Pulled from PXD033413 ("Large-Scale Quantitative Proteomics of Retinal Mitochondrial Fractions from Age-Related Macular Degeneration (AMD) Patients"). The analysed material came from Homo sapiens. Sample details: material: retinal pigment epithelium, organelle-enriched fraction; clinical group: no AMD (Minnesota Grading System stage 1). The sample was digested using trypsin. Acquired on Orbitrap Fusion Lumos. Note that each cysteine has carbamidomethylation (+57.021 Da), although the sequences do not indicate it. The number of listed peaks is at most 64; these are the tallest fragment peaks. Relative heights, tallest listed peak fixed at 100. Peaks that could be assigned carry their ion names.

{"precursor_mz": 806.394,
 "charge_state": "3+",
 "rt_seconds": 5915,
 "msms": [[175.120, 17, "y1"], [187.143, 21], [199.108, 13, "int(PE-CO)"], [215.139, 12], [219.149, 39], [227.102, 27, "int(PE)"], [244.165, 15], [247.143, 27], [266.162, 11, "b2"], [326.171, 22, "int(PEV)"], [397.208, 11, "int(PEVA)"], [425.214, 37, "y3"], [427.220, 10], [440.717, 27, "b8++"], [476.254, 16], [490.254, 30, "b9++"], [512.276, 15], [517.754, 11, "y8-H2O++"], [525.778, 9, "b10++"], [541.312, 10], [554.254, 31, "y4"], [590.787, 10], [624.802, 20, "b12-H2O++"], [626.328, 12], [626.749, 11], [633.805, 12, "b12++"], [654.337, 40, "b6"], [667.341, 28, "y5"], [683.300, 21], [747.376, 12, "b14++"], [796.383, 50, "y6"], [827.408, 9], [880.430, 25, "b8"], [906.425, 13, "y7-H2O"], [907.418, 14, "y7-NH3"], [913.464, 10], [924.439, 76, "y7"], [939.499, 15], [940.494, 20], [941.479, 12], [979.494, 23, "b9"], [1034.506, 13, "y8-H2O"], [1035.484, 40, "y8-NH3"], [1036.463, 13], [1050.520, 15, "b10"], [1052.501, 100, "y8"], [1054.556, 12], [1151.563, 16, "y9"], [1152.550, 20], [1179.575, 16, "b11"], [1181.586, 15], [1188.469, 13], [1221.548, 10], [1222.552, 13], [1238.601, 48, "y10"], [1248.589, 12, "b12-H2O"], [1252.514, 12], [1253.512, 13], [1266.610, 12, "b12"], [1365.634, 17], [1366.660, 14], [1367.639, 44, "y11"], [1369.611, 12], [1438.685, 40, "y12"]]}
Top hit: HKGSPFPEVAESVQQELESYR
Match confidence: 0.99
Mods: none
Elemental formula: C106H161N29O36
Monoisotopic mass: 2416.1659 Da
Explained intensity: 67%
Cleavages seen: 14 of 20
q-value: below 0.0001
From protein: Sec1 family domain-containing protein 1 (SCFD1, Q8WVM8)
Protein positions: 329-349
Species: Homo sapiens
Precursor neutral mass: 2416.160 Da
Order taken from the database: H1-K2, G3-F6, P7-E8, S19-Y20